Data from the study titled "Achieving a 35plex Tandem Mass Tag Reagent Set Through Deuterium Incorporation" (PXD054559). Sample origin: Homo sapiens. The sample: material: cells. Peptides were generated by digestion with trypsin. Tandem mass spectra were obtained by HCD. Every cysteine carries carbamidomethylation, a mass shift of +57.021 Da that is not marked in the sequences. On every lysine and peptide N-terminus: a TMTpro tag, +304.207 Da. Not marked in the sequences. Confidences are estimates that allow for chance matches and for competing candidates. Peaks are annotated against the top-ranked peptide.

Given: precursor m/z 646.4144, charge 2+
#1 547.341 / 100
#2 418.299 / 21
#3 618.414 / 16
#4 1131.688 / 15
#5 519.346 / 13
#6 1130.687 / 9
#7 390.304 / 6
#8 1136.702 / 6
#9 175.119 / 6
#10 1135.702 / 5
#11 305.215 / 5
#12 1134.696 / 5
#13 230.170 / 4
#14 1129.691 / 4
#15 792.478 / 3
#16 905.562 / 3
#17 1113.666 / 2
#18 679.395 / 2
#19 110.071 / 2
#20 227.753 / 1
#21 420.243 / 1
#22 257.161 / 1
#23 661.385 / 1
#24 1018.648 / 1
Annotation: 175.119 (y1 +R); 679.395 (b4); 792.478 (b5 +L); 905.562 (b6 +I); 1018.648 (b7 +I); 257.161 (y2-17); 661.385 (b4-18); 305.215 (intact tag)
Possible sequences:
1. TVSSLIIVR, highly likely, 90%
PTMs: only the fixed ones | Molecular formula: C52[13C]7H107N13[15N]2O16 | Calculated mass: 1290.8196 Da | Precursor error: -4.1 ppm | Share of listed intensity explained: 10% | Cleavages seen: 5 of 8 | Species: Homo sapiens | Order taken from the database: T1-S4